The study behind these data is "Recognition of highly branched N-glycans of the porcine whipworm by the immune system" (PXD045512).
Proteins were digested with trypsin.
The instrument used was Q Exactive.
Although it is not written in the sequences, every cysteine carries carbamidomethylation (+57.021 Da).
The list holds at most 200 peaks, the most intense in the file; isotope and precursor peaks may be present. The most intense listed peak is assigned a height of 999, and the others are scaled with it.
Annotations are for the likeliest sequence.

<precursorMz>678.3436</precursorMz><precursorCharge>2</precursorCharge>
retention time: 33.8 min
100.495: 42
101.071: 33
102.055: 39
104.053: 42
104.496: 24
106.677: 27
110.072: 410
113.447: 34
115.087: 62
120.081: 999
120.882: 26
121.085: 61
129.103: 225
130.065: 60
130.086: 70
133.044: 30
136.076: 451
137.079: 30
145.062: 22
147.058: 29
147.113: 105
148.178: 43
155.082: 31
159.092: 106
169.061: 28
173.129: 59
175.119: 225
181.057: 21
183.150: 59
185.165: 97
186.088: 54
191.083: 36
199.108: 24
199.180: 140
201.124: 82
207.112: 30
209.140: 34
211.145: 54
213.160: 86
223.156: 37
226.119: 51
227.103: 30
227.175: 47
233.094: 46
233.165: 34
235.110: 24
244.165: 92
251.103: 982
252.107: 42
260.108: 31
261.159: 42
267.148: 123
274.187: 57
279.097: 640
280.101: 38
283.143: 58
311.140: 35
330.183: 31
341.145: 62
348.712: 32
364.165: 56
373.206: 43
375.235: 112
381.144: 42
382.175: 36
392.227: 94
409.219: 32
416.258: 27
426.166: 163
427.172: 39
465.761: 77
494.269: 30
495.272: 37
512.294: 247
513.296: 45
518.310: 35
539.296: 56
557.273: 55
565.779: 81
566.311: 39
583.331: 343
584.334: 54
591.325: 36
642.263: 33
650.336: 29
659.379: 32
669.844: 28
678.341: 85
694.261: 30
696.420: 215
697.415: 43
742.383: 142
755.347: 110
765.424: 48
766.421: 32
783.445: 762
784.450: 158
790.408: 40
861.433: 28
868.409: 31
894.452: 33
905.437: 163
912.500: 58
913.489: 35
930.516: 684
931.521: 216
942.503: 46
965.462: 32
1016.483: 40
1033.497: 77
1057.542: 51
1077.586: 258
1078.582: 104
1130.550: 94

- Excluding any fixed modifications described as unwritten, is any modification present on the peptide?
  No, none to report.

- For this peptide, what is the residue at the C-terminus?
  Arginine, R.

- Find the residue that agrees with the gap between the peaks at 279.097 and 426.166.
  Here the gap is 147.069, a match for phenylalanine (F) with its residue mass of 147.068.

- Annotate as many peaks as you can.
  175.12 → y1
274.19 → y2
375.24 → y3
512.29 → y4
583.33 → y5
696.42 → y6
348.71 → y6^2
783.45 → y7
392.23 → y7^2
930.52 → y8
465.76 → y8^2
1077.59 → y9
539.30 → y9^2
279.10 → b2
426.17 → b3
495.27 → y4-17
912.50 → y8-18
913.49 → y8-17
755.35 → b6-18
251.10 → a2
678.34 → parent^2
173.13 → int. SL-28
201.12 → int. SL
207.11 → int. FS-28
235.11 → int. FS
283.14 → int. YF-28
311.14 → int. YF
364.17 → int. FFS-18
382.18 → int. FFS
409.22 → int. SLAH
110.07 → imm. H
120.08 → imm. F
136.08 → imm. Y
121.09 → imm. F M+1
137.08 → imm. Y M+1
252.11 → a2 M+1
280.10 → b2 M+1
427.17 → b3 M+1
513.30 → y4 M+1
584.33 → y5 M+1
784.45 → y7 M+1
931.52 → y8 M+1
1078.58 → y9 M+1

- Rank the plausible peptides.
  DYFFSLAHTVR 0.99
Further peaks fit a co-eluting peptide: LLPQDMEIIER/2 at m/z 678.87, with b2 227.18, y6 790.41, y7 905.44, y8 1033.50, y9 1130.55